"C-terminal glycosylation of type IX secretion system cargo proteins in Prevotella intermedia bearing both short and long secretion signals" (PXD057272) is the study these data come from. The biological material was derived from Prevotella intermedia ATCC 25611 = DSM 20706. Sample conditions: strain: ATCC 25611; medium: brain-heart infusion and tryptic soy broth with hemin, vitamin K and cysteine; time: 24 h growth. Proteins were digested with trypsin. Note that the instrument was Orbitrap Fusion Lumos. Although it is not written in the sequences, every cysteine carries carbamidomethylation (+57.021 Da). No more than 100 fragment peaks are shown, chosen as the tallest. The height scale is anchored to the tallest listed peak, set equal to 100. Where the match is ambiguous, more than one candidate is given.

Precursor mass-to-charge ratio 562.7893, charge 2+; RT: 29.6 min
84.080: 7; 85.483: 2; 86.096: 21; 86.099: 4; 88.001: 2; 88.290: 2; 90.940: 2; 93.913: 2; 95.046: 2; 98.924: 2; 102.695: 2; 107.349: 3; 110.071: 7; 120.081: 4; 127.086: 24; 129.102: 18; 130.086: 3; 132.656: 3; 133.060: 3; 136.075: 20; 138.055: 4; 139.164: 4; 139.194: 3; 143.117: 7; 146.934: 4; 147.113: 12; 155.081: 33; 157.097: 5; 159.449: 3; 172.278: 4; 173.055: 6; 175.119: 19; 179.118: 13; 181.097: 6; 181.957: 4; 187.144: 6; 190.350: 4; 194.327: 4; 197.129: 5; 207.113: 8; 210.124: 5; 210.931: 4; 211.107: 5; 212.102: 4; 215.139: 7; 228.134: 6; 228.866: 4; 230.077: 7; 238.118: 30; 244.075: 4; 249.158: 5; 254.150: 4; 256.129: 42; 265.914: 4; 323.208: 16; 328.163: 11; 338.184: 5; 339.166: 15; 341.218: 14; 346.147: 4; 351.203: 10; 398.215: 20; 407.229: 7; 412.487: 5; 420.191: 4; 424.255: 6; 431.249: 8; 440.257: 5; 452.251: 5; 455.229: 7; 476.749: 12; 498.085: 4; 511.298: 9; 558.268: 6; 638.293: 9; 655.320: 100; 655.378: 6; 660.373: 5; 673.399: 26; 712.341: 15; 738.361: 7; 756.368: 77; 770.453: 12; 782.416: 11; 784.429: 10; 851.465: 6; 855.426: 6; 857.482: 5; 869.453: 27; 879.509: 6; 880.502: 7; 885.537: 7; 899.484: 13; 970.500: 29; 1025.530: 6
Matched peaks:
175.12	y(1) +R
338.18	y(2) +Y
558.27	y(4) +GY
655.32	y(5) +P
328.16	y(5)²⁺
756.37	y(6) +T
869.45	y(7) +I
970.50	y(8) +T
155.08	b(2) +GP
256.13	b(3) +T
638.29	y(5)-NH3
738.36	y(6)-H2O
476.75	y(8)-H2O²⁺
238.12	b(3)-H2O
351.20	b(4)-H2O
452.25	b(5)-H2O
127.09	a(2)
228.13	a(3)
187.14	internal TI-CO
197.13	internal TI-H2O
215.14	internal TI
86.10	L/I immonium
136.08	Y immonium
Proposed peptides:
1. GPTITPGYYR - 0.99
Formula: C52H77N13O15
Monoisotopic mass: 1123.5662 Da
Precursor error: -1.9 ppm
Intensity explained: 52%
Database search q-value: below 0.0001
Neutral mass: 1123.564 Da